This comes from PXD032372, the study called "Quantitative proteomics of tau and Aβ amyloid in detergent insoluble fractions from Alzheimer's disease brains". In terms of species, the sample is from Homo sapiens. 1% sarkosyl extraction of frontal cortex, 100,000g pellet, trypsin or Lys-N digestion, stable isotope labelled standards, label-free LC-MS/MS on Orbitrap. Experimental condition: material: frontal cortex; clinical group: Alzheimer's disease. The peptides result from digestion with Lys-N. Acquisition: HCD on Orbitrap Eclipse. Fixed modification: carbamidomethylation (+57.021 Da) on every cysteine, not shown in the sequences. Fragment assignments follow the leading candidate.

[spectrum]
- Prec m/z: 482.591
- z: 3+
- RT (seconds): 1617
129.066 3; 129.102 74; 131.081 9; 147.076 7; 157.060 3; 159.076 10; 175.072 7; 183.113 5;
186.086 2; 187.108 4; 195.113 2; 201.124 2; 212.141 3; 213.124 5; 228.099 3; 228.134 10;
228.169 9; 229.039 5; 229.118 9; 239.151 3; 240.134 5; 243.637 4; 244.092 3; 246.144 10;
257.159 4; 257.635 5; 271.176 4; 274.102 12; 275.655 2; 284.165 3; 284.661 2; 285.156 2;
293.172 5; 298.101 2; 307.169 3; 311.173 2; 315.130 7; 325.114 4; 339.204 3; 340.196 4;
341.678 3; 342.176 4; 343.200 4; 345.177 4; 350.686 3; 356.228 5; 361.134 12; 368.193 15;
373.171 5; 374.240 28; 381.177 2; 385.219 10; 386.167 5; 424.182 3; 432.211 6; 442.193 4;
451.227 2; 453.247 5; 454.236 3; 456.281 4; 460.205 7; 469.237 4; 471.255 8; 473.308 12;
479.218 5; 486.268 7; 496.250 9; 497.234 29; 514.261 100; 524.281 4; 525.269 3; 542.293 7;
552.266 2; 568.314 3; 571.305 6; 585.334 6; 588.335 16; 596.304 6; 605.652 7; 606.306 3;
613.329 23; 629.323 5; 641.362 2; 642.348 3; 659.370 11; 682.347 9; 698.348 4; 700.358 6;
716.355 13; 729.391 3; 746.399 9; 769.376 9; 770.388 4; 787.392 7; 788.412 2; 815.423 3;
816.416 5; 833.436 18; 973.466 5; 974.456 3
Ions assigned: y2 +QV (246.144), y3 +K (374.240), y4 +V (473.308), y5 +D (588.335), y6 +A (659.370), y7 +S (746.399), y8 +S (833.436), b3 +KAA (271.176), b4 +N (385.219), b5 +E (514.261), b5++ (257.635), b6 +V (613.329), b6++ (307.169), b7 +S (700.358), b7++ (350.686), b8 +S (787.392), b10 +AD (973.466), y2-H2O (228.134), y2-NH3 (229.118), y3-H2O (356.228), y4-NH3 (456.281), y5-NH3 (571.305), y6-H2O (641.362), y6-NH3 (642.348), y8-H2O (815.423), y8-NH3 (816.416), b2-NH3 (183.113), b4-NH3 (368.193), b5-H2O (496.250), b5-NH3 (497.234), b6-NH3 (596.304), b7-H2O (682.347), b7-H2O++ (341.678), b7-NH3++ (342.176), b8-H2O (769.376), a5 (486.268), a6 (585.334), SA-CO internal (131.081), SS-CO internal (147.076), SS-H2O internal (157.060), SA internal (159.076), SS internal (175.072), AN internal (186.086), VS internal (187.108), VK internal (228.169), NE internal (244.092), KQ internal (257.159), SAD internal (274.102), ANE internal (315.130), DVK internal (343.200), VSSA internal (345.177), SSAD internal (361.134), SADV internal (373.171), AANE internal (386.167), DVKQ internal (471.255)
Potential peptides:
#1 KAANEVSSADVKQV: secure, 99%
Share of listed intensity explained: 69%; Cleavages seen: 10 of 13; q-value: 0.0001; Protein: Limbic system-associated membrane protein (LSAMP, Q13449); Residues: 198-211; Organism: Homo sapiens; Observed mass: 1444.751 Da